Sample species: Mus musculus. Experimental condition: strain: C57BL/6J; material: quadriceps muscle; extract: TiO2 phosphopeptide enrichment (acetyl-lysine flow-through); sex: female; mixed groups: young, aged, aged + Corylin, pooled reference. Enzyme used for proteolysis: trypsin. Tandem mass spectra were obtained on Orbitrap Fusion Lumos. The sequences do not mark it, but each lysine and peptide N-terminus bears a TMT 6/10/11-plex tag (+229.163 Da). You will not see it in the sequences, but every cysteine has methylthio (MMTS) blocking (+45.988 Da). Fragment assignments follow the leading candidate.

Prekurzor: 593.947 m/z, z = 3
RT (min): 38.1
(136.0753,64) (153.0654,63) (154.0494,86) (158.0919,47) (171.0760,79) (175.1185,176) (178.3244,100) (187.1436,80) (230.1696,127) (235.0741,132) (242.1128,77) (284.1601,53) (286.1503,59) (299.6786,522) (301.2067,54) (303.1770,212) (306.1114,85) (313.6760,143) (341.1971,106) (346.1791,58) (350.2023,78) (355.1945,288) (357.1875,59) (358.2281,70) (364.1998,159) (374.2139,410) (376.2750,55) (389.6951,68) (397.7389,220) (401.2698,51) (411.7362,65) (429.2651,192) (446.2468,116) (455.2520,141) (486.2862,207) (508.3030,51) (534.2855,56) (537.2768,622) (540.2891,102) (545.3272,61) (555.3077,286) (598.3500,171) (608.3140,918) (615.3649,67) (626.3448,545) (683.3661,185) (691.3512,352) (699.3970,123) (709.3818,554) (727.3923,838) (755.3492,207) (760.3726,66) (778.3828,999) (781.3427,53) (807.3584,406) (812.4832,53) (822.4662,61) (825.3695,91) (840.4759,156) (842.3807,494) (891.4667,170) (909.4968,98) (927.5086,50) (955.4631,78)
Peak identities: 175.1185 [y(1) +R], 303.1770 [y(3) +GA], 374.2139 [y(4) +A], 537.2768 [y(5) +Y], 608.3140 [y(6) +A], 755.3492 [y(7) +M(+15.99)], 842.3807 [y(8) +S], 955.4631 [y(9) +L], 301.2067 [b(1) +A], 358.2281 [b(2) +G], 429.2651 [b(3) +A], 486.2862 [b(4) +G], 825.3695 [b(7) +S(+79.97)AT], 158.0919 [y(1)-NH3], 286.1503 [y(3)-NH3], 357.1875 [y(4)-NH3], 691.3512 [y(7)-CH4SO], 778.3828 [y(8)-CH4SO], 891.4667 [y(9)-CH4SO], 555.3077 [b(5)-H3PO4], 626.3448 [b(6)-H3PO4], 727.3923 [b(7)-H3PO4], 807.3584 [b(7)-H2O], 840.4759 [b(8)-H3PO4], 927.5086 [b(9)-H3PO4], 401.2698 [a(3)], 235.0741 [int. SM(+15.99)], 306.1114 [int. SM(+15.99)A], 136.0753 [immonium Y], 230.1696 [intact tag]
Best hit: AGAGS(+79.97)ATLSM(+15.99)AYAGAR, 0.99
Chemical formula: C68[13C]4H120N20[15N]O27PS | Bond coverage: 12 of 15 | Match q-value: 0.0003 | From protein: Malate dehydrogenase, mitochondrial (Mdh2, P08249) | Protein positions: 242-257 | Taxon: Mus musculus | Measured neutral mass: 1778.819 Da